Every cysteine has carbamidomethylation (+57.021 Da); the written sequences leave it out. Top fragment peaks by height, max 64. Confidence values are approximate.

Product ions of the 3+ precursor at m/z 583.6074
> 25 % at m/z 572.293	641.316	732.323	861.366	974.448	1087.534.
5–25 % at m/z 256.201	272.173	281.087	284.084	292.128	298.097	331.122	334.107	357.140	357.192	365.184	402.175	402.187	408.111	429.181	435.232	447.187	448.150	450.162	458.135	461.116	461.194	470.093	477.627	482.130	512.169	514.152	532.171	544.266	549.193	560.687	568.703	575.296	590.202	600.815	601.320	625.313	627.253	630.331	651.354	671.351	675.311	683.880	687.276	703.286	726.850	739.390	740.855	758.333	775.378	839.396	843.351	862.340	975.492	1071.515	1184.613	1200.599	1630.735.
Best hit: TNDAM(ox)IIIECHYPR
Match confidence: confident
Runners-up: none found
Mods: oxidation on M5 | Calculated mass: 1747.8022 Da | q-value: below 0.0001 | From protein: Zona pellucida sperm-binding protein 3 (LOC115197261, A0A673XVQ4) | Residues whose order the peaks leave open: T1-D3, A4-M5, P13-R14
Fragment ions:
272.17 → y2
298.10 → internal CH
331.12 → b3
334.11 → internal DAM(ox)
435.23 → y3
447.19 → internal DAM(ox)I
448.15 → internal NDAM(ox)
532.17 → b5-NH3
544.27 → y8^2
549.19 → b5
572.29 → y4
590.20 → internal ECHY
600.82 → y9^2
601.32 → y9^2 13C
732.32 → y5
758.33 → b7-NH3
775.38 → b7
843.35 → y6-H2O
861.37 → y6
974.45 → y7
1087.53 → y8
1200.60 → y9
1630.74 → y13-NH3

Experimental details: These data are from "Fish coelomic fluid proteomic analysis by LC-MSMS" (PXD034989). Enzymatic digestion was performed using trypsin. For these measurements the instrument was timsTOF Pro.